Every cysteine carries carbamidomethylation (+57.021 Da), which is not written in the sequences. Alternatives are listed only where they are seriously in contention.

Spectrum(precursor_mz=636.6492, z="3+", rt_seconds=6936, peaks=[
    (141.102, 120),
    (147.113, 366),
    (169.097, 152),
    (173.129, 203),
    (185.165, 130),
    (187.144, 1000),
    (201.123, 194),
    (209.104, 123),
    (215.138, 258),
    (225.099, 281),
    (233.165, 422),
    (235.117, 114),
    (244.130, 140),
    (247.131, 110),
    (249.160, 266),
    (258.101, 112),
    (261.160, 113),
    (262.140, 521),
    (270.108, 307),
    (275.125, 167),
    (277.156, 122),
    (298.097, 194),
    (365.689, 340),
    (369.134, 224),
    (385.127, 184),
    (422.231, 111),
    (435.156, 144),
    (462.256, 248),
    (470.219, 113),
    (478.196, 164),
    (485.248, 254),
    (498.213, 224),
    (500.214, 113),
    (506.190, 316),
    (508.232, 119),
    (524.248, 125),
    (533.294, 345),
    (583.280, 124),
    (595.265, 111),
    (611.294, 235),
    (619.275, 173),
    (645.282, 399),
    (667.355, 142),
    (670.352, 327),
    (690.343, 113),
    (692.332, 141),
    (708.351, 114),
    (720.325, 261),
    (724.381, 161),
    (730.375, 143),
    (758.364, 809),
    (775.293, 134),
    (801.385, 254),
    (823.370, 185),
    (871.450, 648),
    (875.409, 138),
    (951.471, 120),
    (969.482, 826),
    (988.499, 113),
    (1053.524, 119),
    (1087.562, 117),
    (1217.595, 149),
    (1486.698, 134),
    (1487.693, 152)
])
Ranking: {"LYASEQEVLDMHGFLR": "90%"}
PTMs: none; Molecular formula: C85H130N22O26S; Backbone bonds with an ion: 5 of 15; Source protein: PML nuclear body scaffold (Pml, F1M589); Residues: 359-374; Order taken from the database: L1-Y2, A3-Q6, D10-R16
Interpreted peaks:
* 249.16 = a2
* 277.16 = b2
* 692.33 = b6
* 875.41 = y7
* 988.50 = y8
* 1087.56 = y9

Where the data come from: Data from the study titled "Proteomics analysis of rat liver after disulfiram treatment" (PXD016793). Sampled organism(s): Rattus norvegicus. Sample details: strain: Sprague-Dawley; material: liver; treatment: disulfiram; dose: 100 mg/kg body weight; medium: standard diet; time: 12 weeks. Protease for the digest: trypsin. Peptides were fragmented with HCD and the spectra were recorded on Q Exactive.